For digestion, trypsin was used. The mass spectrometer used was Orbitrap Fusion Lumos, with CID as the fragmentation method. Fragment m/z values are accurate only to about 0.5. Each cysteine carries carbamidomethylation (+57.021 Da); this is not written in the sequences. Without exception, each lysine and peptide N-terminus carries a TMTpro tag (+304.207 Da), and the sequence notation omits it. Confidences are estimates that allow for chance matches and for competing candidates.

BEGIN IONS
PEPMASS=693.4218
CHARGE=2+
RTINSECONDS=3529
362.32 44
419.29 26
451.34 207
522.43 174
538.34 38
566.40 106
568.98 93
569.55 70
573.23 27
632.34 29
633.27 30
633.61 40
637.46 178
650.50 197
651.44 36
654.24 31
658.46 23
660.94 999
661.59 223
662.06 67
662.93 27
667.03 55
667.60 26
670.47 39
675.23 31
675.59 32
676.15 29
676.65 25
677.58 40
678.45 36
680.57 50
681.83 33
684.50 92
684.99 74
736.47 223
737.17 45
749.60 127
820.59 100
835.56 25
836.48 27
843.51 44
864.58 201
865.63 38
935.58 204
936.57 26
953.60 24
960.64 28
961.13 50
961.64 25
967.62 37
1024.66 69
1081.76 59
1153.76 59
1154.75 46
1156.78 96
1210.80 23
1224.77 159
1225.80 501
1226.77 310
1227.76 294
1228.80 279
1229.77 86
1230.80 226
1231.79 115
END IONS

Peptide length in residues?
8 residues.

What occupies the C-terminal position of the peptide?
That is lysine (K).

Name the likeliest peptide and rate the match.
GGFAVQAK
Probability correct: 99%
Other candidates: nothing close

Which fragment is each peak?
y1 451.34 | y2 522.43 | y3 650.50 | y4 749.60 | y5 820.59 | y6 967.62 | y7 1024.66 | b1 362.32 | b2 419.29 | b3 566.40 | b4 637.46 | b5 736.47 | b6 864.58 | b7 935.58 | a3 538.34 | precursor-H2O++ 684.50 | y3 isotope 651.44 | b6 isotope 865.63 | b7 isotope 936.57

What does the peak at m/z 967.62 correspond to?
The peak at m/z 967.62 comes from y6, that is, the last 6 residues (FAVQAK), charge 1+.

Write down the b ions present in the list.
b1, b2, b3, b4, b5, b6 and b7.